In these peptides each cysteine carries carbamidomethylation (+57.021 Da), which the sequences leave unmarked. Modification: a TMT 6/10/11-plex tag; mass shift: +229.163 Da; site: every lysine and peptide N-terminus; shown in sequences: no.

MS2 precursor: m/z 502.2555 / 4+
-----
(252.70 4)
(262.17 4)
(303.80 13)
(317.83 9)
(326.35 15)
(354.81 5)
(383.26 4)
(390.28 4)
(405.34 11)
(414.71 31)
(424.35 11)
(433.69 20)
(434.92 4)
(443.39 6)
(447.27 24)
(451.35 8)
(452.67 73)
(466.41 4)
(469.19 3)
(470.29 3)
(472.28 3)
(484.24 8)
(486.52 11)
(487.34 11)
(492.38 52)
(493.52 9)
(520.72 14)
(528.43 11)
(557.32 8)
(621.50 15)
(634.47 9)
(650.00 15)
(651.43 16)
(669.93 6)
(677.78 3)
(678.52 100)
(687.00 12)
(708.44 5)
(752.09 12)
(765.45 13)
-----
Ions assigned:
* 252.70 = y5++
* 262.17 = y2
* 317.83 = b4++
* 326.35 = y6++
* 354.81 = y7++
* 383.26 = y8++
* 390.28 = y3
* 414.71 = b10+++
* 424.35 = b2
* 447.27 = y4
* 452.67 = b12+++
* 487.34 = y5-NH3
* 528.43 = y16+++
* 557.32 = b9++
* 621.50 = b10++
* 634.47 = b4
* 650.00 = b11++
* 651.43 = y6
* 678.52 = b12++
* 687.00 = y14++
* 708.44 = y7
* 752.09 = b13++
* 765.45 = y8
ID: GHPIPHGGMQGGFGGQSR (0.99)
Mods: only the fixed ones; Monoisotopic mass: 2004.9904 Da; Mass error: +1.3 ppm; Intensity explained: 70%; Bonds covered: 10 of 17; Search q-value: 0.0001; Protein match: Scaffold attachment factor B1 (SAFB, Q15424); Location: 885-902; Species: Homo sapiens; Stretches of unproven order: G1-H2, P3-I4, P5-M9, S17-R18

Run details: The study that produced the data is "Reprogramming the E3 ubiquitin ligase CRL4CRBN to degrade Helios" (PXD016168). Species: Homo sapiens. Recorded for this sample: run type: fraction series; strain: Jurkat; material: cells; health: T-cell acute lymphoblastic leukemia cell line; time: 4 hours; tmt channels: vehicle (DMSO) x3, ALV1 1 µM, ALV2 1 µM; fraction: 21. Protease used: trypsin. Tandem mass spectra were obtained on Orbitrap Fusion Lumos by means of CID fragmentation. Fragment tolerance: 0.5 m/z.